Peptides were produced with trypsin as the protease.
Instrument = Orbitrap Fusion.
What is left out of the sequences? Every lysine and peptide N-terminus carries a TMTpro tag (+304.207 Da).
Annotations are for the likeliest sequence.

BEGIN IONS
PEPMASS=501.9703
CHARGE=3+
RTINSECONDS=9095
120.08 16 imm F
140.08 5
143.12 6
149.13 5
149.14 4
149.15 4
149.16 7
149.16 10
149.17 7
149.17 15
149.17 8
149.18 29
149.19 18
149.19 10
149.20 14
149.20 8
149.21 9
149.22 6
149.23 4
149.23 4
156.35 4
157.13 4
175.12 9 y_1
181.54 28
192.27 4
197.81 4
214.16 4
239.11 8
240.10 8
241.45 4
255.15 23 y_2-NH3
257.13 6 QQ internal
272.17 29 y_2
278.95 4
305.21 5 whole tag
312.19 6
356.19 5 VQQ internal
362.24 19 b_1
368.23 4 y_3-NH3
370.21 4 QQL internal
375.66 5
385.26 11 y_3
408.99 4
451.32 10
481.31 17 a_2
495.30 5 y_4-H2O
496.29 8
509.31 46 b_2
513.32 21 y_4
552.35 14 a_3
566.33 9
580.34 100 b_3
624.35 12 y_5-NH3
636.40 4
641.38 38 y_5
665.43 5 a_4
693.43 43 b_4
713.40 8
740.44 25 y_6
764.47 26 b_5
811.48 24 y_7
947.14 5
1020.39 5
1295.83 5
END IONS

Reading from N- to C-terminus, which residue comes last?
Arginine, i.e. R.

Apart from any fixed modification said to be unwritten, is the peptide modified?
No modification to report.

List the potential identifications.
GFALAVQQLPR (0.99)

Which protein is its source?
Cytoplasmic dynein 2 intermediate chain 2 (Dync2i2, Q5U4F6), residues 312 to 322.

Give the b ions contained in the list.
b1, b2, b3, b4 and b5.

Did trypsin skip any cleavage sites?
The peptide contains none.

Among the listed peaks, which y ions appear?
y1, y2, y3, y4, y5, y6 and y7.